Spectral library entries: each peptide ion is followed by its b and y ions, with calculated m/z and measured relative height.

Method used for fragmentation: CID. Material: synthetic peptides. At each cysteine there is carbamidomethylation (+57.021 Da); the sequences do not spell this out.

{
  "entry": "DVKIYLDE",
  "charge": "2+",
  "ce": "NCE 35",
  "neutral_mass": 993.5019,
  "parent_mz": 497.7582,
  "ions": {"780.414": [100, "y6"], "732.429": [85, "b6"], "847.456": [67, "b7"], "263.087": [52, "y2"], "440.245": [41, "y7^2"], "652.319": [30, "y5"], "619.345": [29, "b5"], "376.171": [26, "y3"], "215.103": [25, "b2"], "424.232": [23, "b7^2"], "456.282": [22, "b4"], "539.235": [20, "y4"], "148.060": [11, "y1"], "343.198": [10, "b3"], "228.644": [4, "b4^2"], "390.711": [4, "y6^2"], "879.482": [3, "y7"], "366.718": [2, "b6^2"], "310.176": [1, "b5^2"]}
}

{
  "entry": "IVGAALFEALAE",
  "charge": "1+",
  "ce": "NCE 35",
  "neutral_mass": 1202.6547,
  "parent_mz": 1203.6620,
  "ions": {"1056.609": [100, "b11"], "985.572": [99, "b10"], "872.488": [75, "b9"], "801.451": [18, "b8"], "672.408": [5, "b7"], "525.340": [3, "b6"], "679.330": [3, "y6"], "991.509": [3, "y10"], "532.261": [2, "y5"], "792.414": [2, "y7"]}
}

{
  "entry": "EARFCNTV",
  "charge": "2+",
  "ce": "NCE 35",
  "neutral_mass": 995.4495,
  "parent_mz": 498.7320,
  "ions": {"440.193": [100, "b7^2"], "778.330": [11, "b6"], "219.134": [9, "y2"], "664.287": [9, "b5"], "357.188": [8, "b3"], "879.378": [8, "b7"], "640.276": [6, "y5"], "333.177": [4, "y3"], "796.377": [3, "y6"], "201.087": [2, "b2"], "389.669": [2, "b6^2"], "252.632": [1, "b4^2"], "504.257": [1, "b4"]}
}

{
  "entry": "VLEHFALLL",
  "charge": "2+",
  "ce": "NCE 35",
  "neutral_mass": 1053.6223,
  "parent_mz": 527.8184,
  "ions": {"462.271": [100, "b8^2"], "810.451": [65, "b7"], "923.535": [60, "b8"], "245.186": [19, "y2"], "697.367": [9, "b6"], "405.729": [8, "b7^2"], "842.477": [5, "y7"], "358.270": [3, "y3"], "213.160": [2, "b2"], "479.261": [2, "b4"]}
}

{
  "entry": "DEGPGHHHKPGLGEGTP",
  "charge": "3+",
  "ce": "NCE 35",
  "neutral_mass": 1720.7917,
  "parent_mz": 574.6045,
  "ions": {"803.871": [100, "b16^2"], "498.226": [8, "b9^2"], "730.290": [8, "b7"], "739.368": [7, "y15^2"], "724.837": [6, "b14^2"], "565.291": [5, "y11^2"], "753.348": [5, "b15^2"], "245.077": [3, "b2"], "710.858": [3, "y14^2"], "217.118": [2, "y2"], "660.316": [1, "b13^2"], "727.362": [1, "y8"]}
}

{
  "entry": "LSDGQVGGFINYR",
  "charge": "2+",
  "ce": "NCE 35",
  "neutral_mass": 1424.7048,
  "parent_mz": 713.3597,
  "ions": {"826.421": [100, "y7"], "925.489": [40, "y8"], "769.399": [20, "y6"], "452.225": [18, "y3"], "565.309": [18, "y4"], "600.299": [16, "b6"], "657.320": [7, "b7"], "501.230": [6, "b5"], "613.302": [6, "y11^2"], "974.494": [6, "b10"], "338.182": [5, "y2"], "861.410": [5, "b9"], "1110.569": [5, "y10"], "555.788": [4, "y10^2"], "1053.548": [4, "y9"], "1088.537": [3, "b11"], "1225.596": [3, "y11"], "1251.600": [2, "b12"], "316.150": [1, "b3"], "373.172": [1, "b4"]}
}

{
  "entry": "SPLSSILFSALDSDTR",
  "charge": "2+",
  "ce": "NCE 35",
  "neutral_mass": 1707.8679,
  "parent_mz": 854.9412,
  "ions": {"1011.474": [100, "y9"], "1124.558": [78, "y10"], "864.406": [71, "y8"], "777.374": [43, "y7"], "593.253": [37, "y5"], "706.337": [36, "y6"], "698.408": [23, "b7"], "845.477": [20, "b8"], "1116.630": [17, "b11"], "478.226": [16, "y4"], "585.324": [14, "b6"], "1237.642": [14, "y11"], "276.167": [13, "y2"], "1231.657": [11, "b12"], "1324.674": [11, "y12"], "1411.706": [11, "y13"], "932.509": [10, "b9"], "1003.546": [10, "b10"], "662.841": [8, "y12^2"], "1433.716": [7, "b14"], "298.176": [6, "b3"], "385.208": [5, "b4"], "391.194": [4, "y3"], "811.425": [3, "y15^2"], "1318.689": [3, "b13"], "472.240": [2, "b5"], "762.899": [2, "y14^2"], "1524.790": [2, "y14"], "1534.764": [1, "b15"]}
}

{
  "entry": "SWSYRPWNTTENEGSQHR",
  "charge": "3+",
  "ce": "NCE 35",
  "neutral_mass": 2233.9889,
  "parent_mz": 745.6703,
  "ions": {"981.446": [100, "y16^2"], "584.290": [33, "y5"], "827.375": [30, "y7"], "713.333": [17, "y6"], "937.930": [17, "y15^2"], "956.418": [16, "y8"], "680.315": [15, "b5"], "826.360": [14, "b13^2"], "778.348": [11, "y13^2"], "963.447": [10, "b7"], "1030.946": [10, "b17^2"], "274.119": [9, "b2"], "729.821": [8, "y12^2"], "1077.490": [8, "b8"], "856.398": [7, "y14^2"], "1057.466": [7, "y9"], "527.268": [6, "y4"], "636.782": [6, "y11^2"], "640.296": [6, "b10^2"], "414.191": [5, "y7^2"], "579.760": [5, "y10^2"], "589.773": [5, "b9^2"], "312.178": [4, "y2"], "440.236": [4, "y3"], "529.237": [4, "y9^2"], "539.249": [4, "b8^2"], "704.818": [4, "b11^2"], "854.871": [4, "b14^2"], "1178.538": [4, "b9"], "1279.585": [4, "b10"], "1408.628": [4, "b11"], "292.649": [3, "y5^2"], "761.839": [3, "b12^2"], "357.170": [2, "y6^2"], "478.713": [2, "y8^2"], "898.387": [2, "b15^2"], "962.416": [2, "b16^2"], "1158.513": [2, "y10"], "1651.714": [2, "b13"], "777.368": [1, "b6"]}
}

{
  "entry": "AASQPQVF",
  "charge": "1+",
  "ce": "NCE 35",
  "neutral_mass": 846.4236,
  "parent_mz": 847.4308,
  "ions": {"490.266": [100, "y4"], "682.352": [99, "b7"], "583.283": [8, "b6"], "705.357": [6, "y6"], "618.325": [4, "y5"]}
}